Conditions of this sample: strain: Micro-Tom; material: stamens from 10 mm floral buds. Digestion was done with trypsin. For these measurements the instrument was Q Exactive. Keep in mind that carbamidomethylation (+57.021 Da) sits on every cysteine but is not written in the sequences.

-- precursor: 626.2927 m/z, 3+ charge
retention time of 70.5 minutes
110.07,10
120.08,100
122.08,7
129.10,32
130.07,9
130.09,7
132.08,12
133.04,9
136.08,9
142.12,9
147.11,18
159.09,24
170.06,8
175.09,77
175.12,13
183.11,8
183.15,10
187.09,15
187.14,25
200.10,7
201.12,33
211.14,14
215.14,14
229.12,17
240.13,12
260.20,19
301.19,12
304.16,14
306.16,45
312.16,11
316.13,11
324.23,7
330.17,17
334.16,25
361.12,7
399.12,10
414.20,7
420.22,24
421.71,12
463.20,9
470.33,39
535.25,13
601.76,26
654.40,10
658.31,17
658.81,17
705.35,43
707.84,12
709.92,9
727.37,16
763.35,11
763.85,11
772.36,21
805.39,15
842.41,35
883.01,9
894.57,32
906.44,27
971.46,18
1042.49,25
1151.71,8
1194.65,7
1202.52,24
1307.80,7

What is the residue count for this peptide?
The peptide is 16 residues long.

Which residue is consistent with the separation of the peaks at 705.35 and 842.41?
Observed 137.06, residue mass 137.06, matched to histidine (H).

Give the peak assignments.
110.07	imm H
120.08	imm F
133.04	imm C(cam)
159.09	imm W
175.12	y1+
201.12	internal-EV-CO
229.12	internal-EV
306.16	a2+
316.13	internal-WE
334.16	b2+
361.12	internal-CAE
420.22	y4+
421.71	y8++
463.20	b3+
535.25	y5+
601.76	y11++
658.31	y12++
658.81	y12++ M+1
705.35	y7+
707.84	y13++
763.35	y14-H2O++
763.85	y14-H2O++ M+1
772.36	y14++
842.41	y8+
971.46	y9+
1042.49	y10+
1202.52	y11+

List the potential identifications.
FWEVICAEHGIDSTGR
Reliability: 99%
Other contenders: nothing close
Probable second peptide in the scan: ITDIQGVEKPEVVPILK/3 at m/z 626.70, with y1+ 147.11, b2+ 215.14, y2+ 260.20, b3+ 330.17, y4+ 470.33, y8+ 894.57, y10+ 1151.71, y12+ 1307.80